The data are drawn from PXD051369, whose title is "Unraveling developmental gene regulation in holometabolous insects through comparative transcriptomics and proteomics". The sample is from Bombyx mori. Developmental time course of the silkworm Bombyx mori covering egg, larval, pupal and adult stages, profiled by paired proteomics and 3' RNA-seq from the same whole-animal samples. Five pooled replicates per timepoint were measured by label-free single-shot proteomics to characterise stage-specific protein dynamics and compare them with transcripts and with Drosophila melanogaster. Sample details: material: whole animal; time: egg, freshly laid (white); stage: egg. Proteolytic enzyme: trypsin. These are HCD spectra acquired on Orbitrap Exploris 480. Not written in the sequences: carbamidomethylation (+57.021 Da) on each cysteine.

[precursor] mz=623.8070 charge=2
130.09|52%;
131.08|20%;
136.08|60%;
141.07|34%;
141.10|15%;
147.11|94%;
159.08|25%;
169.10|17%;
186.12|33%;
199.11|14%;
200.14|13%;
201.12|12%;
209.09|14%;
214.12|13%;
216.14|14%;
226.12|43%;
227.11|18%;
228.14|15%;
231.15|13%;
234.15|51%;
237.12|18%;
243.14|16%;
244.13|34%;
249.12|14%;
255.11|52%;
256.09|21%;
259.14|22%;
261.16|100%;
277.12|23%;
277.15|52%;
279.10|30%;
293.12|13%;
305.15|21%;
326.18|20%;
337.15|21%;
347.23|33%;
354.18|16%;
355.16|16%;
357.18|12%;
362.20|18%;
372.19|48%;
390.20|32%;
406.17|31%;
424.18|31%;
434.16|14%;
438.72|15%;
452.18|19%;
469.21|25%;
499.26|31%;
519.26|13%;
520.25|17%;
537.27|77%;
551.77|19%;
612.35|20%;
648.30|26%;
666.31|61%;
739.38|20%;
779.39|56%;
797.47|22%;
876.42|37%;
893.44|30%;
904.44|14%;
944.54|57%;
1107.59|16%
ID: GT(-h2o)NVNLEFENK (toss-up, 50%)
Precursor neutral mass: 1245.599 Da
Assignments: 130.09 = y1-NH3, 141.07 = b2, 147.11 = y1, 186.12 = int(NV-CO), 200.14 = int(NL-CO), 214.12 = int(NV), 228.14 = int(NL), 243.14 = int(LE), 244.13 = y2-NH3, 249.12 = int(EF-CO), 255.11 = b3, 261.16 = y2, 277.12 = int(EF), 326.18 = a4, 337.15 = b4-NH3, 354.18 = b4, 357.18 = int(NLE), 372.19 = y3-H2O, 390.20 = y3, 519.26 = y4-H2O, 537.27 = y4, 648.30 = y5-H2O, 666.31 = y5, 779.39 = y6, 893.44 = y7